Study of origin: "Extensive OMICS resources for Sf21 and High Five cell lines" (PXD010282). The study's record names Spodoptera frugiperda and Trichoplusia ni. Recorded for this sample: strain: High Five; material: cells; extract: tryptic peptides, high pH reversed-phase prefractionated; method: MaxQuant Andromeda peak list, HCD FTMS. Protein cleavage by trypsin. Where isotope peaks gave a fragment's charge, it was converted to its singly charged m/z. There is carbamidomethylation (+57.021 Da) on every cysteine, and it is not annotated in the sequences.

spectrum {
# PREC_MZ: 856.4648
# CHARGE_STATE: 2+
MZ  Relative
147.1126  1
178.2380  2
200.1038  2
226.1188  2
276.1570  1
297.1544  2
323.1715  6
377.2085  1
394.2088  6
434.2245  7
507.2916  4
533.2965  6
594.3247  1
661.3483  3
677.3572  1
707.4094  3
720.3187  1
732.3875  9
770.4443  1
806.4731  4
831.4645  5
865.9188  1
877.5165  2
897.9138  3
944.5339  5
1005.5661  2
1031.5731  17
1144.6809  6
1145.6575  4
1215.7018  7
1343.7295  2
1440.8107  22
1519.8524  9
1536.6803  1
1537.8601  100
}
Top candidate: SSPPQALSLVAQVGTEK
Confidence: firm, 99%
Alternatives: n/a
Calculated monoisotopic mass: 1710.9152 Da; Error: -0.1 ppm; Cleavages seen: 14 of 16; Measured neutral mass: 1710.915 Da; Residues the ladder does not order: A6-L7
Labelled peaks: [(147.1126, "y1"), (200.1038, "QA internal"), (226.1188, "PQ internal"), (276.1570, "y2"), (297.1544, "PQA internal"), (323.1715, "PPQ internal"), (377.2085, "y3"), (394.2088, "PPQA internal"), (434.2245, "y4"), (507.2916, "y10-H2O++"), (533.2965, "y5"), (594.3247, "PPQALS internal"), (661.3483, "y6"), (732.3875, "y7"), (831.4645, "y8"), (944.5339, "y9"), (1031.5731, "y10"), (1215.7018, "y12"), (1343.7295, "y13"), (1440.8107, "y14"), (1519.8524, "y15-H2O"), (1537.8601, "y15")]